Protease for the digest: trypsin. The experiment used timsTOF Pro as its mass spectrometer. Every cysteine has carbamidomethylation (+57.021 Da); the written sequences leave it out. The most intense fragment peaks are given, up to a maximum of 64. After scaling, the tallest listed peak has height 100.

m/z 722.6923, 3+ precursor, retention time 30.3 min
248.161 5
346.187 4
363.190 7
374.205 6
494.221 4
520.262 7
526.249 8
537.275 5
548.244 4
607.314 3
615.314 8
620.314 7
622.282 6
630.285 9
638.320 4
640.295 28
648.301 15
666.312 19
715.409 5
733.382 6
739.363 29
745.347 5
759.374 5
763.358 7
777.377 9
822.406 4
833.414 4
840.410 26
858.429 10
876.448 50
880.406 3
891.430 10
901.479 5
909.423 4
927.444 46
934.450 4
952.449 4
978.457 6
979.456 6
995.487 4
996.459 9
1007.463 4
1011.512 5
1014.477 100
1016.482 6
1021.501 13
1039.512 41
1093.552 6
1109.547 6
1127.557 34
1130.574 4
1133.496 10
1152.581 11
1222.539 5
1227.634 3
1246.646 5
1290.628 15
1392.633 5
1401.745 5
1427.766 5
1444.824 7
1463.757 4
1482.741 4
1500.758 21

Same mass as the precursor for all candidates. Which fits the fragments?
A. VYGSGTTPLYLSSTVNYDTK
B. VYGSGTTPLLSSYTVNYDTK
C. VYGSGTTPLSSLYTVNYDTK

The answer is A.

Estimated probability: 0.99
Annotation:
mz,ion
248.161,y2
363.190,y3
374.205,internal-PLY
526.249,y4
622.282,y5-H2O
638.320,a7
640.295,y5
648.301,b7-H2O
666.312,b7
739.363,y6
745.347,b8-H2O
763.358,b8
822.406,y7-H2O
840.410,y7
858.429,b9-H2O
876.448,b9
909.423,y8-H2O
927.444,y8
996.459,y9-H2O
1011.512,a10
1014.477,y9
1021.501,b10-H2O
1039.512,b10
1109.547,y10-H2O
1127.557,y10
1152.581,b11
1290.628,y11
1482.741,y13-H2O
1500.758,y13